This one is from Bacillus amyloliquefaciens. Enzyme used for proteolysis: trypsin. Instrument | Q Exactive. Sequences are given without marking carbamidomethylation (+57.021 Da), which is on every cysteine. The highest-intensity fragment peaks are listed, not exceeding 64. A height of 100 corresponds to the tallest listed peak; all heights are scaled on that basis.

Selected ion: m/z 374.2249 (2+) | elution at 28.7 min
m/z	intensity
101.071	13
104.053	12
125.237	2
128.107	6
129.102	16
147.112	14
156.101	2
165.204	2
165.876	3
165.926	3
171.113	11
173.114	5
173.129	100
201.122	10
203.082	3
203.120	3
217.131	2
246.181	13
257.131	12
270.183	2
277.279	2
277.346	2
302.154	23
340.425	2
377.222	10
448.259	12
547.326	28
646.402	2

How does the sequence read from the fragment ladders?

The precursor m/z of 374.2249 at charge 2+ translates to a neutral mass of 746.435 Da.

Reading the y ions from the C-terminus, with water plus a proton (19.018) as the start:
y1 147.112: +128.094 = K
y2 246.181: +99.069 = V
y3 377.222: +131.041 = M
y4 448.259: +71.037 = A
y5 547.326: +99.067 = V
MH+ - last y ion: 200.12 = a gap that fits L/I + S, or T + V (order open)

These steps get as far as <gap 200.12>VAMVK, leaving the gaps open.

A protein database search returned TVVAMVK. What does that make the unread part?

200.12: TV, 200.116 by calculation
Calculated mass 746.436 Da; observed 746.435 Da.

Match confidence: 99%
Peak assignments:
104.053 imm(M)
129.102 y1-H2O
147.112 y1
171.113 internal VA
173.129 a2
201.122 b2
246.181 y2
302.154 internal VAM
377.222 y3
448.259 y4
547.326 y5